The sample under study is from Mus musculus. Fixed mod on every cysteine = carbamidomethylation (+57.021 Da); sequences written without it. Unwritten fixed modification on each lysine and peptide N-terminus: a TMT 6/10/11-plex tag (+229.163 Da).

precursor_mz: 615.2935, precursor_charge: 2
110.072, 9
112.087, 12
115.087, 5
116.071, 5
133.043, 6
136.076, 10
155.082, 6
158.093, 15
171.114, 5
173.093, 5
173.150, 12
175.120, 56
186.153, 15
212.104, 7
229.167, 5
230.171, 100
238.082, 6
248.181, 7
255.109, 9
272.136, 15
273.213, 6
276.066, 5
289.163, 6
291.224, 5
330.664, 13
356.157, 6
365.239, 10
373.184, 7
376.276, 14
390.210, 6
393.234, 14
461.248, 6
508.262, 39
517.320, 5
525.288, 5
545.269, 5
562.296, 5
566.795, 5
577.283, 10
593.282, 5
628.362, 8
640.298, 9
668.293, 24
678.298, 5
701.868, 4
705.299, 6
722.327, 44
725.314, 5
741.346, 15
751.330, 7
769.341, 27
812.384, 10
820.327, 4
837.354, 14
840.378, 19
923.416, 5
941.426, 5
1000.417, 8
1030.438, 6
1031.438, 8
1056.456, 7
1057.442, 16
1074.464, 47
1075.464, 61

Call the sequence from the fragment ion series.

The precursor at m/z 615.2935, charge 2+, has a neutral mass of 1228.572 Da.

y series, reading in from the C-terminus, initial value water plus a proton (19.018):
y1 175.120: +156.102 = R
y2 289.163: +114.043 = N
y3 390.210: +101.047 = T
y4 461.248: +71.038 = A
y5 562.296: +101.048 = T
y6 722.327: +160.031 = C(+57.02)
y7 837.354: +115.027 = maybe D
Step from the last y ion to MH+: 392.23 = Y with the terminal +229.16

b ions, from the N-terminus, starting at a proton (1.007):
b1 393.234: +392.227 = Y with the terminal +229.16
b2 508.262: +115.028 = maybe D
b3 668.293: +160.031 = C(+57.02)
b4 769.341: +101.048 = T
b5 840.378: +71.037 = A
b6 941.426: +101.048 = T
From the last b ion up to MH+ less water: 270.14 = perhaps N + R (order unknown)

These steps get as far as Y(115.028 Da)CTATNR, leaving the gaps open.

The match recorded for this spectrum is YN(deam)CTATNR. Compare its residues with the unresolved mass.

- N(deam): calculated 115.027, observed 115.028
The whole peptide comes to 1228.571 Da, against 1228.572 measured.

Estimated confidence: 0.99
Fragment matches:
230.171: whole tag
175.120: y1+
722.327: y6+
508.262: b2+
769.341: b4+
668.293: b3+
840.378: b5+
272.136: y2-NH3+
158.093: y1-NH3+
741.346: a4+
393.234: b1+
837.354: y7+
112.087: Imm-R-NH3
136.076: Imm-Y
365.239: a1+
812.384: a5+
640.298: a3+
751.330: b4-H2O+
373.184: y3-NH3+
705.299: y6-NH3+
289.163: y2+
461.248: y4+
155.082: int TA-H2O
390.210: y3+
133.043: Imm-C(cam)
562.296: y5+
545.269: y5-NH3+
941.426: b6+
923.416: b6-H2O+
276.066: int N(deam)C
173.093: int TA
820.327: y7-NH3+